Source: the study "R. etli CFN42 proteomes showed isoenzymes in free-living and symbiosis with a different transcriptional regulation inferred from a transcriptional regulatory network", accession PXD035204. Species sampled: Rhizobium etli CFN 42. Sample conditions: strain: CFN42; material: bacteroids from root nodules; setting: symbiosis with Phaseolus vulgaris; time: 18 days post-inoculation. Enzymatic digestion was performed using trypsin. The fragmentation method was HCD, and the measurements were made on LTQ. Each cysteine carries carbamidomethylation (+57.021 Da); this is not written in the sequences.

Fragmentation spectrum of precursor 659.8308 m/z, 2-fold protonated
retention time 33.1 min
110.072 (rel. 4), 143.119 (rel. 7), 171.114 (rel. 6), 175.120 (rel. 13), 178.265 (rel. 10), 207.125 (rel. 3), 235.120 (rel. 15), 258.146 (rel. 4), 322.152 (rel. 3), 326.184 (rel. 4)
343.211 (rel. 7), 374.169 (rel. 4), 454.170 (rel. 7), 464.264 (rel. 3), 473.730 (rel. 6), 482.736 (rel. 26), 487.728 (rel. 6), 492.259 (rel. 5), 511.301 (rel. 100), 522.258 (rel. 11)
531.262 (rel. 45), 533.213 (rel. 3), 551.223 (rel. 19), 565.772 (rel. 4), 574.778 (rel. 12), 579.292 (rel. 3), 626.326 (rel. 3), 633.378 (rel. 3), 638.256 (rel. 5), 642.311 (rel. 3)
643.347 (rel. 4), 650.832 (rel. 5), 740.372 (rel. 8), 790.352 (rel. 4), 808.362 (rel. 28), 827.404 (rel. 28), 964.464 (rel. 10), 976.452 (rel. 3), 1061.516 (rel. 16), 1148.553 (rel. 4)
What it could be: {"GLSPHSNDPAPAR": "high, 99%"}
Modifications: none
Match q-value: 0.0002
From protein: Heme A synthase (ctaA, Q2K9W9)
Annotation:
m/z 175.120: y1
m/z 343.211: y3
m/z 511.301: y5
m/z 626.326: y6
m/z 740.372: y7
m/z 827.404: y8
m/z 964.464: y9
m/z 482.736: y9++
m/z 1061.516: y10
m/z 531.262: y10++
m/z 1148.553: y11
m/z 574.778: y11++
m/z 171.114: b2
m/z 258.146: b3
m/z 492.259: b5
m/z 579.292: b6
m/z 808.362: b8
m/z 976.452: b10
m/z 326.184: y3-NH3
m/z 473.730: y9-H2O++
m/z 522.258: y10-H2O++
m/z 565.772: y11-H2O++
m/z 790.352: b8-H2O
m/z 143.119: a2
m/z 464.264: a5
m/z 650.832: parent-H2O++
m/z 207.125: PH-CO internal
m/z 235.120: PH internal
m/z 322.152: SPH internal
m/z 454.170: HSND internal
m/z 551.223: PHSND internal
m/z 110.072: H immonium